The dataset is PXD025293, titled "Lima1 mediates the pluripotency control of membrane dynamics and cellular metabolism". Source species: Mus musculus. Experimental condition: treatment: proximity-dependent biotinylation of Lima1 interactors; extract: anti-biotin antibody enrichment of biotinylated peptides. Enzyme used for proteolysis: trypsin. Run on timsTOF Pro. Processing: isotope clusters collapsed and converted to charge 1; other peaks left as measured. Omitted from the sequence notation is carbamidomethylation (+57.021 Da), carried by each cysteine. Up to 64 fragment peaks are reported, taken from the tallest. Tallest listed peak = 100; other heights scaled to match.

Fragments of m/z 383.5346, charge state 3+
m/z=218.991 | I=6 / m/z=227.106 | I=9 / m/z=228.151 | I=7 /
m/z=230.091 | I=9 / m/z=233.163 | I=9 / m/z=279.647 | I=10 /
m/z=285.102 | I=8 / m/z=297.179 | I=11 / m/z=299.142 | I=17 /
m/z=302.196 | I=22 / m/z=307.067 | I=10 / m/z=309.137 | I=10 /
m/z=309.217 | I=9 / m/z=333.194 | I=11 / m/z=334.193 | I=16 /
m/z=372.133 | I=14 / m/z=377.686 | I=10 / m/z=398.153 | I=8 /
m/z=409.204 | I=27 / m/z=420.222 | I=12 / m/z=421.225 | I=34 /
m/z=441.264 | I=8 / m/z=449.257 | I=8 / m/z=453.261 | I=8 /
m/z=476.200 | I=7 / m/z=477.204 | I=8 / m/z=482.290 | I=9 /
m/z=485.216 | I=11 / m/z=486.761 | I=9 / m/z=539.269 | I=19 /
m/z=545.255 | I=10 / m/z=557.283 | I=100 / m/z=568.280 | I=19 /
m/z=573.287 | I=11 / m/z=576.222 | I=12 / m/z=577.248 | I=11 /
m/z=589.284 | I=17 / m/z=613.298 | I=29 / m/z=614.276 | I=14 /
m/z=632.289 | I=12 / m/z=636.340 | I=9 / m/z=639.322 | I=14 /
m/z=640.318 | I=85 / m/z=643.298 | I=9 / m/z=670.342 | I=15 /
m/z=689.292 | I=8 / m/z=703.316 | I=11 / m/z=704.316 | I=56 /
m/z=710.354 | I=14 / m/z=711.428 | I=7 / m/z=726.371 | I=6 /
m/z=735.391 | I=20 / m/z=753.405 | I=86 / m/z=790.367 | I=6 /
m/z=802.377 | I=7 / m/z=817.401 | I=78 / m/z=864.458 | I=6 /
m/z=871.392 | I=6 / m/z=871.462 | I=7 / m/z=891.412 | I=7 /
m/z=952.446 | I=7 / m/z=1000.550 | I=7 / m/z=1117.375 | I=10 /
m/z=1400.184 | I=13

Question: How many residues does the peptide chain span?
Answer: Residue count: 9.

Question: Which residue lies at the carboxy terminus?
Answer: Lysine, symbol K.

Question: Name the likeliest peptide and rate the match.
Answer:
- LAFLM[+15.9949]HSWK, probability 99%

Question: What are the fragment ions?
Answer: 333.194 = y2 | 372.133 = int M[+15.9949]HS | 409.204 = y6^2+ | 420.222 = y3 | 485.216 = int LM[+15.9949]HS | 539.269 = y4-H2O | 545.255 = int FLM[+15.9949]H | 557.283 = y4 | 640.318 = y5-CH4SO | 704.316 = y5 | 753.405 = y6-CH4SO | 817.401 = y6

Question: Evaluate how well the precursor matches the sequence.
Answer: Calculated m/z 383.5356 implies an error of -2.5 ppm.

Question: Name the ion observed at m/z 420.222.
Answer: m/z 420.222 is assigned as y3, that is, the last 3 residues (SWK), charge 1+.